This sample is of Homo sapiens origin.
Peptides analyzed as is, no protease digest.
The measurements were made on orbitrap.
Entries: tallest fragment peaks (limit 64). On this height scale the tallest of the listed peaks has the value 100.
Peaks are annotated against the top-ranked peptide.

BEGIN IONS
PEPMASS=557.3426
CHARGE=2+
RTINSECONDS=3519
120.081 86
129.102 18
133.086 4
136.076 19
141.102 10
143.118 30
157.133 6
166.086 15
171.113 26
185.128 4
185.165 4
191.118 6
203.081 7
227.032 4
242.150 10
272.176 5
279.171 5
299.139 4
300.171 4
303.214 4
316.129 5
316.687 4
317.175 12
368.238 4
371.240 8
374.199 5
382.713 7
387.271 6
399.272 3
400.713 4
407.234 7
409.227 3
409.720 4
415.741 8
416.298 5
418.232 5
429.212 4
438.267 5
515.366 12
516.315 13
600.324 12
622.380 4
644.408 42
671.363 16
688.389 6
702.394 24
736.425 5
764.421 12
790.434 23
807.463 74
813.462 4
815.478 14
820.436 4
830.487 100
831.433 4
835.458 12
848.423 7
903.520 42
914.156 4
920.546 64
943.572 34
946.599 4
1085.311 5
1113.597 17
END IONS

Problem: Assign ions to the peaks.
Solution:
m/z 303.214: y2 +RK
m/z 416.298: y3 +L
m/z 515.366: y4 +V
m/z 644.408: y5 +E
m/z 830.487: y6 +W
m/z 943.572: y7 +I
m/z 171.113: b2 +AV
m/z 129.102: y1-H2O
m/z 399.272: y3-NH3
m/z 813.462: y6-NH3
m/z 407.234: y6-NH3++
m/z 143.118: a2
m/z 429.212: internal-IWE

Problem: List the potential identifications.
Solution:
1. AVIWEVLRK | 99%

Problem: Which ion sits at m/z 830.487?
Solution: The ion y6 gives the peak at m/z 830.487; it corresponds to the last 6 residues (WEVLRK), charge 1+.

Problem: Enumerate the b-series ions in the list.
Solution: b2.

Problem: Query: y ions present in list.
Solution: y2, y3, y4, y5, y6 and y7.